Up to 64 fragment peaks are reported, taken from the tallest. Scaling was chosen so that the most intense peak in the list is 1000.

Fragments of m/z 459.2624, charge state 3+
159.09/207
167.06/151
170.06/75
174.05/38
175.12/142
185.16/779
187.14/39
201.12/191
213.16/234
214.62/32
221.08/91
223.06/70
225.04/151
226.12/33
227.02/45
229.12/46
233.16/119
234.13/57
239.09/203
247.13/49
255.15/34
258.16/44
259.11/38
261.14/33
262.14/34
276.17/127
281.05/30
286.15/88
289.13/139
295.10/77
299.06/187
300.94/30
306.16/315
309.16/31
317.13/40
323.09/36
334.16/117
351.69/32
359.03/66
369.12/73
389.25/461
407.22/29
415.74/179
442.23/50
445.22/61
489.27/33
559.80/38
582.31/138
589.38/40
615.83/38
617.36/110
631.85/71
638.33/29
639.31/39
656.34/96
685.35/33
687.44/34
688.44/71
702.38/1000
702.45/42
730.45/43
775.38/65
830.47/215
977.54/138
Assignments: 175.12 (y1 +R), 389.25 (y2 +K(hib)), 702.38 (y5 +PTD), 351.69 (y5(2+)), 830.47 (y6 +K), 415.74 (y6(2+)), 977.54 (y7 +F), 489.27 (y7(2+)), 582.31 (y8(2+) +W), 631.85 (y9(2+) +V), 213.16 (b2 +IV), 685.35 (y5-NH3), 407.22 (y6-NH3(2+)), 185.16 (a2), 258.16 (int. VW-CO), 276.17 (int. FK), 286.15 (int. VW), 306.16 (int. WF-CO), 334.16 (int. WF), 159.09 (imm(W))
Match: IVWFKPTDK(hib)R, 90%
Molecular formula: C66H102N16O16; Intensity explained: 59%; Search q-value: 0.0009

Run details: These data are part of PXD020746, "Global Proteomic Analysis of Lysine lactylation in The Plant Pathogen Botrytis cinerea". Conditions of this sample: organism: Botrytis cinerea; strain: B05.10; material: mycelium; genotype: wild type; medium: YEPD; extract: anti-lactyllysine enriched tryptic peptides. Enzymatic digestion was performed using trypsin. The fragmentation method was HCD, and the measurements were made on Q Exactive HF.